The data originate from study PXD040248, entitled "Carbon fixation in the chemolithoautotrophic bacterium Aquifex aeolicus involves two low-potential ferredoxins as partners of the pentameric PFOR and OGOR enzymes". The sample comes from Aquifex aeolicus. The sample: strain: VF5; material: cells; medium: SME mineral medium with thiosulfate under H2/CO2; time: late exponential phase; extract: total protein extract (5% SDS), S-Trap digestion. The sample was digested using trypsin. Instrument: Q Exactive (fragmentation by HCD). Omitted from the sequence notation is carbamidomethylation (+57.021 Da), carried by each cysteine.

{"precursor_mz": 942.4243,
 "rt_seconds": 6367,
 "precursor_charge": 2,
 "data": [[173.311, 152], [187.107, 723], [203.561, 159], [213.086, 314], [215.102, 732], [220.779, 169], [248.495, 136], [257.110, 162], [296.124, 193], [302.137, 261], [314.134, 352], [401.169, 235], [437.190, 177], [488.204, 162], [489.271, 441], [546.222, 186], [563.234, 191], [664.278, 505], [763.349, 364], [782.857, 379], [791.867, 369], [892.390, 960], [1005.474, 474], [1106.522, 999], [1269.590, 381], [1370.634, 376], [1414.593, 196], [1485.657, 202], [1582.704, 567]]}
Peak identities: 563.234 (y_5+), 664.278 (y_6+), 763.349 (y_7+), 892.390 (y_8+), 1005.474 (y_9+), 1106.522 (y_10+), 1269.590 (y_11+), 1370.634 (y_12+), 1485.657 (y_13+), 1582.704 (y_14+), 791.867 (y_14++), 215.102 (b_2+), 302.137 (b_3+), 488.204 (y_4-H2O+), 782.857 (y_14-H2O++), 187.107 (a_2+), 213.086 (int(PD)), 296.124 (int(PDT-H2O)), 314.134 (int(PDT)), 401.169 (int(SPDT))
Hits:
1. DVSPDTYTIEVTGDEDK - confident
Mods: none
Molecular formula: C79H122N18O35
Precursor error: +1.1 ppm
Cleavages seen: 11 of 16
Species: Aquifex aeolicus
Termini: one end was not made by the enzyme
Residues the ladder does not order: D1-V2, G13-K17